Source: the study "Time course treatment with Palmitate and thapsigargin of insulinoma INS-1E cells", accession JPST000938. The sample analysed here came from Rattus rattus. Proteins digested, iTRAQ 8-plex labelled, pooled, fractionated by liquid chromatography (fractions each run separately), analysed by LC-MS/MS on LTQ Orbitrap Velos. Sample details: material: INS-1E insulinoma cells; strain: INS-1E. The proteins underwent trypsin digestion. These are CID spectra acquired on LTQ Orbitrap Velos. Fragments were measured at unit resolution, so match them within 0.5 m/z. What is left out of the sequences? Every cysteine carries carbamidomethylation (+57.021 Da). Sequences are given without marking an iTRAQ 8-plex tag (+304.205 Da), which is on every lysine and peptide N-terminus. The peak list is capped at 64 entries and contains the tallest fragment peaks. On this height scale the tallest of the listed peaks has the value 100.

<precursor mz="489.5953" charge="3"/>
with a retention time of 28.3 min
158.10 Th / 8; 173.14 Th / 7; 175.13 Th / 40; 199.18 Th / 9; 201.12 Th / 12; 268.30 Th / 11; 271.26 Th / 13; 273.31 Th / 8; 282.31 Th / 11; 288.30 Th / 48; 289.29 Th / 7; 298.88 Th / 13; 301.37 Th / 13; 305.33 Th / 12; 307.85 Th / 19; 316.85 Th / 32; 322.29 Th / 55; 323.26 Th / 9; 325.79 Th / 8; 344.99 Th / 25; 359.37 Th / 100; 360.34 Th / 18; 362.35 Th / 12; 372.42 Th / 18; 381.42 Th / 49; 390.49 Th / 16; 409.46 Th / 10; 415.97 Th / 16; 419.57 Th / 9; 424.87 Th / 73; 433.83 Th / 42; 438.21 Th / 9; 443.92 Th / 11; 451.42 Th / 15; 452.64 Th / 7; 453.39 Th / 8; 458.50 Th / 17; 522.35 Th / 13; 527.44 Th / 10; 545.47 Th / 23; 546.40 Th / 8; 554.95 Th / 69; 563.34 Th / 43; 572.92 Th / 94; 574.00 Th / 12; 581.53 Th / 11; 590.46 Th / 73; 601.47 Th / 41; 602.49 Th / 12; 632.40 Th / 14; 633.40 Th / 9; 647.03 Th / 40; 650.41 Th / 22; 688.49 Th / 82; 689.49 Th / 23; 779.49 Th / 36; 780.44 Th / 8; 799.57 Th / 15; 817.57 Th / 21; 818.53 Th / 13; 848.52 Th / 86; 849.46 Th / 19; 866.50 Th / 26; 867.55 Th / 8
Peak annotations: y1 +R at 175.13; y2 +I at 288.30; y3 +A at 359.37; y5 +IE at 601.47; y5 2+ at 301.37; y6 +S at 688.49; y6 2+ at 344.99; y7 +E at 817.57; y7 2+ at 409.46; b1 +G at 362.35; b3 +NS at 563.34; b4 +S at 650.41; b4 2+ at 325.79; b5 +E at 779.49; b5 2+ at 390.49; b6 +S at 866.50; b6 2+ at 433.83; b8 2+ +IE at 554.95; b9 2+ +A at 590.46; b10 2+ +I at 647.03; y1-NH3 at 158.10; y2-NH3 at 271.26; b4-H2O at 632.40; b5-H2O 2+ at 381.42; b6-H2O 2+ at 424.87; b9-H2O 2+ at 581.53; y3 isotope at 360.34; y5 isotope at 602.49; y6 isotope at 689.49; b5 isotope at 780.44; y7 isotope at 818.53; b6 isotope at 867.55
Peptide call: GNSSESIEAIR (99%)
Precursor mass error: -2.6 ppm
Backbone bonds with an ion: 8 of 10
Protein: Dynamin-like GTPase OPA1, mitochondrial (Opa1, Q2TA68)
Measured neutral mass: 1465.764 Da
Residues whose order the peaks leave open: N2-S3, I7-E8